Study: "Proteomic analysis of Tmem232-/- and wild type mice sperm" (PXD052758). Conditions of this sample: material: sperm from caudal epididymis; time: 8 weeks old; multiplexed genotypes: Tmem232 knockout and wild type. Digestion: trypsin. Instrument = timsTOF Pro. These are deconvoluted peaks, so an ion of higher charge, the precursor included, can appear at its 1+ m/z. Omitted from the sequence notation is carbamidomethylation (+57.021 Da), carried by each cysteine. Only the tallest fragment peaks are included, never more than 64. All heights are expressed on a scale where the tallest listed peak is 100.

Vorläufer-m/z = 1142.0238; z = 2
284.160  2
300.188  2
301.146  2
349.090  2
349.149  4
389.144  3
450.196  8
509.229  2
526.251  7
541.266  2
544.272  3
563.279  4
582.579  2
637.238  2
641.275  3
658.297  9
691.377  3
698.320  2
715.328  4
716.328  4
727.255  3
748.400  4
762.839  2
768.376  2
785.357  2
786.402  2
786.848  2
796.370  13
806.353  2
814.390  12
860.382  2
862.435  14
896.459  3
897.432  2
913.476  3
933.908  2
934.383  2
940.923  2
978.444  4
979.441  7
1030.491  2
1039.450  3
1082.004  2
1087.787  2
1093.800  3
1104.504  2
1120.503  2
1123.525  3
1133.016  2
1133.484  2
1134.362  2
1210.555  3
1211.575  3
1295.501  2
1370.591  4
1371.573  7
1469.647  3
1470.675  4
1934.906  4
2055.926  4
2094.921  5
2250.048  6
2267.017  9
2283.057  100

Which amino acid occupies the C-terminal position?
Glycine, i.e. G.

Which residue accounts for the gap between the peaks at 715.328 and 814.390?
The difference is 99.062, which corresponds to valine (V), residue mass 99.068.

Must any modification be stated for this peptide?
None.

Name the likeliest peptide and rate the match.
EVVTDNGVVCSCTNGKLTCLG (0.99)

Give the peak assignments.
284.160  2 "none"
300.188  2 "a3"
301.146  2 "none"
349.090  2 "none"
349.149  4 "y3"
389.144  3 "none"
450.196  8 "y4"
509.229  2 "none"
526.251  7 "b5-H2O"
541.266  2 "none"
544.272  3 "b5"
563.279  4 "y5"
582.579  2 "none"
637.238  2 "none"
641.275  3 "b6-NH3"
658.297  9 "b6"
691.377  3 "y6"
698.320  2 "none"
715.328  4 "b7"
716.328  4 "none"
727.255  3 "none"
748.400  4 "y7"
762.839  2 "none"
768.376  2 "none"
785.357  2 "none"
786.402  2 "none"
786.848  2 "none"
796.370  13 "b8-H2O"
806.353  2 "none"
814.390  12 "b8"
860.382  2 "none"
862.435  14 "y8"
896.459  3 "none"
897.432  2 "none"
913.476  3 "b9"
933.908  2 "none"
934.383  2 "none"
940.923  2 "none"
978.444  4 "y18^2"
979.441  7 "none"
1030.491  2 "none"
1039.450  3 "b19-NH3^2"
1082.004  2 "none"
1087.787  2 "none"
1093.800  3 "none"
1104.504  2 "b20^2"
1120.503  2 "none"
1123.525  3 "y10"
1133.016  2 "parent-H2O^2"
1133.484  2 "none"
1134.362  2 "none"
1210.555  3 "y11"
1211.575  3 "none"
1295.501  2 "none"
1370.591  4 "y12"
1371.573  7 "none"
1469.647  3 "y13"
1470.675  4 "none"
1934.906  4 "b18"
2055.926  4 "none"
2094.921  5 "b19"
2250.048  6 "none"
2267.017  9 "none"
2283.057  100 "none"